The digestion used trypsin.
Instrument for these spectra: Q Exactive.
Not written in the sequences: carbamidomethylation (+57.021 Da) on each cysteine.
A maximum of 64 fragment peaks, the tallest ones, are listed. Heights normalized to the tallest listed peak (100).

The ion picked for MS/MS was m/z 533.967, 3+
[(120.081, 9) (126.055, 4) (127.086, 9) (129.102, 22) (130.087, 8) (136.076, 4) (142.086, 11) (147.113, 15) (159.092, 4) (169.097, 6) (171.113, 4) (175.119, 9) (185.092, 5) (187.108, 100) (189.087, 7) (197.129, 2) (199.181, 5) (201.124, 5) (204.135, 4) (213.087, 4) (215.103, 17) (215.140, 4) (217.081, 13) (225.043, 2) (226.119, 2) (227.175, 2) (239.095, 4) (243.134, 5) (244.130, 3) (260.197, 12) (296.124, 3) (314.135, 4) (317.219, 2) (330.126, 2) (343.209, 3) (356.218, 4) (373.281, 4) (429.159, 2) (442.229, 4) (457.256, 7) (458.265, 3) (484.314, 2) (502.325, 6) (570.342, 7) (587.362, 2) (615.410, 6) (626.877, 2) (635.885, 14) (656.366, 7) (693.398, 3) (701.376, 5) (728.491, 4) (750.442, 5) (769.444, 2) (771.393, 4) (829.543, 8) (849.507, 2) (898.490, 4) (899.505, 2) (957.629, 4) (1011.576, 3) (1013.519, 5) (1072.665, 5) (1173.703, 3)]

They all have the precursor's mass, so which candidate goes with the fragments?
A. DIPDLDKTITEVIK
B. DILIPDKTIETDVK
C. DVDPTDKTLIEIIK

The peptide is DVDPTDKTLIEIIK (C). Matched b and y ions by option: 2 for A, 1 for B and 15 for C.

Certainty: 0.99
Marked peaks: 147.113: y1 | 260.197: y2 | 373.281: y3 | 502.325: y4 | 615.410: y5 | 728.491: y6 | 829.543: y7 | 957.629: y8 | 1072.665: y9 | 1173.703: y10 | 587.362: y10^2+ | 635.885: y11^2+ | 693.398: y12^2+ | 215.103: b2 | 330.126: b3 | 129.102: y1-H2O | 130.087: y1-NH3 | 484.314: y4-H2O | 626.877: y11-H2O^2+ | 187.108: a2 | 185.092: internal-DP-CO | 189.087: internal-TD-CO | 197.129: internal-TL-H2O | 199.181: internal-LI-CO | 213.087: internal-DP | 215.140: internal-TL | 217.081: internal-TD | 227.175: internal-LI | 243.134: internal-IE | 244.130: internal-DK | 296.124: internal-DPT-H2O | 314.135: internal-DPT | 356.218: internal-LIE | 429.159: internal-DPTD | 442.229: internal-PTDK | 656.366: internal-PTDKTL